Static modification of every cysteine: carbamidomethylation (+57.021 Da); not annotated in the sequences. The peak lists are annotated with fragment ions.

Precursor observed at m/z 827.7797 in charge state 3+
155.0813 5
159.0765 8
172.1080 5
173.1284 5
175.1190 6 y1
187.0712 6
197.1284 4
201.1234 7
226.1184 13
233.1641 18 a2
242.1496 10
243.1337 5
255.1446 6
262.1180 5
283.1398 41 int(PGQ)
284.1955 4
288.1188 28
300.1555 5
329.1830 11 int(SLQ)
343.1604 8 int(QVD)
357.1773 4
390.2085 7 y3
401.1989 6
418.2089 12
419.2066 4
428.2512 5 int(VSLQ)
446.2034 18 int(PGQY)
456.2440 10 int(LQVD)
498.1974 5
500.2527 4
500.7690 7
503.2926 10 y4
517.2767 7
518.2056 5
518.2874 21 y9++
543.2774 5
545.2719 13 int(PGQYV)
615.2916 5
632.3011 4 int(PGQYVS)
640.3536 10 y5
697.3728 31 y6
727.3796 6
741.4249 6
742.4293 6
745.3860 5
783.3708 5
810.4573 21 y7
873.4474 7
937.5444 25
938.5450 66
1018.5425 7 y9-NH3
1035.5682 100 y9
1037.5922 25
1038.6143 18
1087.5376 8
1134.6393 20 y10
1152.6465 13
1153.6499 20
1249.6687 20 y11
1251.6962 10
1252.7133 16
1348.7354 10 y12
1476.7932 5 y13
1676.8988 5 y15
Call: FLPGQYVSLQVDVPQLGHLQSR
Confidence: 99%
Lower-ranked matches: none
Formula: C113H177N31O32; Theoretical neutral mass: 2480.3176 Da; Error: -0.1 ppm; Cleavages seen: 12 of 21; Taxon: Madurella mycetomatis; Neutral mass: 2480.317 Da; Residues whose order the peaks leave open: F1-V7, S8-L9, P14-Q15, Q20-S21

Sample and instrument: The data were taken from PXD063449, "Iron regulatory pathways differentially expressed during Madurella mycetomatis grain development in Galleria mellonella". Sample organism: Madurella mycetomatis. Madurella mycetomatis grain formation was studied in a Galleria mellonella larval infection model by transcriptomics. Conditions of this sample: strain: MM55; material: mycelia; treatment: iron limitation; time: 7 days; medium: iron-deplete yeast nitrogen base with glucose and glutamine, pH 6.5; extract: SDS lysate, FASP tryptic digest. The protein sample was treated with trypsin for digestion. The instrument in this experiment was Q Exactive; ions were fragmented by HCD.